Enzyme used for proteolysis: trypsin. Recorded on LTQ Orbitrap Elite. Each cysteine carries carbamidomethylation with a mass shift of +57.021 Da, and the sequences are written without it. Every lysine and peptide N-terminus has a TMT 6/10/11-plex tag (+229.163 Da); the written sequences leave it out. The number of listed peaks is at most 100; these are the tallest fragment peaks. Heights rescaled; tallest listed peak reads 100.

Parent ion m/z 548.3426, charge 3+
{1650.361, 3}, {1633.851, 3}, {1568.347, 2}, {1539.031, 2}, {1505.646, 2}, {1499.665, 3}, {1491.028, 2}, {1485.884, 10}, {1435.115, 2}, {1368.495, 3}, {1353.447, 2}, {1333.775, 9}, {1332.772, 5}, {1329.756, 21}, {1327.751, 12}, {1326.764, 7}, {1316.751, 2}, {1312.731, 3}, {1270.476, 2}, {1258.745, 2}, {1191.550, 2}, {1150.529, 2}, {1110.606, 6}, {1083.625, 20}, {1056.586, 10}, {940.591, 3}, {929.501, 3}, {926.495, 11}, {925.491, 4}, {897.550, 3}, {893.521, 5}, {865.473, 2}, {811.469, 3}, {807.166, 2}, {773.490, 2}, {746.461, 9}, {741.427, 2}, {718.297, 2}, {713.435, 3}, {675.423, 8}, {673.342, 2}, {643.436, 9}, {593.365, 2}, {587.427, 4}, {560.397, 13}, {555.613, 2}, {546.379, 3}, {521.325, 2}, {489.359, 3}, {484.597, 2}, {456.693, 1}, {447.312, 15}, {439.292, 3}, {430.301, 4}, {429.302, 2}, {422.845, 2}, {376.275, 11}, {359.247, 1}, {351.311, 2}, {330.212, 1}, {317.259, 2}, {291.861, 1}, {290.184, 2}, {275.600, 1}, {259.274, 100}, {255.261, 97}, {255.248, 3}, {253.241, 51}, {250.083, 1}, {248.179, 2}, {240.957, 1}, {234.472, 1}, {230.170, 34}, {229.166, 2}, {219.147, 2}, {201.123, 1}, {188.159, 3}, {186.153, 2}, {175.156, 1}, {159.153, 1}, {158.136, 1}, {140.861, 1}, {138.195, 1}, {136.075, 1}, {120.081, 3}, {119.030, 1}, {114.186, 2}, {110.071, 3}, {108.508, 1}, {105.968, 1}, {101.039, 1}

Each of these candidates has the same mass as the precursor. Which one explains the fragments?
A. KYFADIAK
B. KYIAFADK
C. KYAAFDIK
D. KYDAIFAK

A fits best. Matched b and y ion counts: 10 for A, 4 for B, 5 for C and 5 for D.

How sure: secure
Ions assigned: 120.081 immonium F; 136.075 immonium Y; 230.170 cleaved tag; 359.247 y1-NH3; 376.275 y1; 429.302 y2-H2O; 447.312 y2; 560.397 y3; 587.427 b1; 675.423 y4; 746.461 y5; 893.521 y6; 897.550 b3; 1056.586 y7; 1083.625 b5